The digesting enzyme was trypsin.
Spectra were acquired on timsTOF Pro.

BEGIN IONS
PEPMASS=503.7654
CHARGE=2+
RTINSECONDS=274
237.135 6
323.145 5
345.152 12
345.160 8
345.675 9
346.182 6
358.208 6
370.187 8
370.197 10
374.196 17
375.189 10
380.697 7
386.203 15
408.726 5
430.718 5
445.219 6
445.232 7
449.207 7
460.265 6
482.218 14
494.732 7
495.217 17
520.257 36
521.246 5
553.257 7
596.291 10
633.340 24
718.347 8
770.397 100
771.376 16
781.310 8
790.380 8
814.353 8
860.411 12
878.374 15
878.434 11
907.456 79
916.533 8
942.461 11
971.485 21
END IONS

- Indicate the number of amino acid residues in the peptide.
  The peptide has 9 residues.

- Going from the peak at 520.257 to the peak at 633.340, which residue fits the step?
  The gap amounts to 113.083; the matching residue is leucine or isoleucine (L/I) at residue mass 113.084.

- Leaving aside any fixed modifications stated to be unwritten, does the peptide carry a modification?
  Modified: yes (carbamidomethylation on C6).

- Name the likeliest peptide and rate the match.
  VHHLAC(cam)AAK
Reliability: 0.99

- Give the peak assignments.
  237.135 b2, 345.160 LAC(cam) internal, 374.196 b3, 430.718 b8^2, 482.218 HLAC(cam) internal, 520.257 y5, 633.340 y6, 718.347 b6, 770.397 y7, 771.376 b7-18, 860.411 b8, 907.456 y8

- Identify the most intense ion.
  You are looking at y7 at m/z 770.397, which corresponds to the last 7 residues (HLACAAK), charge 1+.